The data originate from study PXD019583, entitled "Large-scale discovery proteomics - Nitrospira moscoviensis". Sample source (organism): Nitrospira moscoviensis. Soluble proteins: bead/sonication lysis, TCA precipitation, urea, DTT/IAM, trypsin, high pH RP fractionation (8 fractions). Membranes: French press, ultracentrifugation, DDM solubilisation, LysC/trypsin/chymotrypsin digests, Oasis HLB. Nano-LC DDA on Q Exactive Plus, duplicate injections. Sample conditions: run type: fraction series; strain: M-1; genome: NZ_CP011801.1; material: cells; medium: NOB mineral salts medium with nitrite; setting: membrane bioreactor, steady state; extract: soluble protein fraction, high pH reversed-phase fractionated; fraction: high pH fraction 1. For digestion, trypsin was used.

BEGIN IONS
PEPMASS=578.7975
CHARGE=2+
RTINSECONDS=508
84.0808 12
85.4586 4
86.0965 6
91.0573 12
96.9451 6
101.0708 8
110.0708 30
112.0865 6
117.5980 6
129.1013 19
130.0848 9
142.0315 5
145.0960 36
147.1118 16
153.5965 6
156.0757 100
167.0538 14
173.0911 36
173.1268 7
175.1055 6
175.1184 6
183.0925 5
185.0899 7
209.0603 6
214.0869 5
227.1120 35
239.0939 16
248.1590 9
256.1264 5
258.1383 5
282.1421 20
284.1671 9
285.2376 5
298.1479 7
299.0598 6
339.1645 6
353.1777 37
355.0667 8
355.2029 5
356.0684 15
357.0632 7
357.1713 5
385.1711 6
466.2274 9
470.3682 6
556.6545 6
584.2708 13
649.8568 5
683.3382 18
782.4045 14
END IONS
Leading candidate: TATTVVNDAHK (99%)
Mods: none | Monoisotopic mass: 1155.5884 Da | Precursor mass error: -6.9 ppm | Share of listed intensity explained: 35% | Bonds covered: 7 of 10 | Source protein: NADH-quinone oxidoreductase (nuoG, A0A0K2G7Z6) | Protein positions: 79-89 | Organism: Nitrospira moscoviensis | Measured neutral mass: 1155.580 Da
Ion assignments: {"147.1118": "y1", "284.1671": "y2", "355.2029": "y3", "584.2708": "y5", "683.3382": "y6", "782.4045": "y7", "173.0911": "b2", "129.1013": "y1-18", "130.0848": "y1-17", "256.1264": "b3-18", "357.1713": "b4-18", "145.0960": "a2", "84.0808": "immonium K-17", "110.0708": "immonium H"}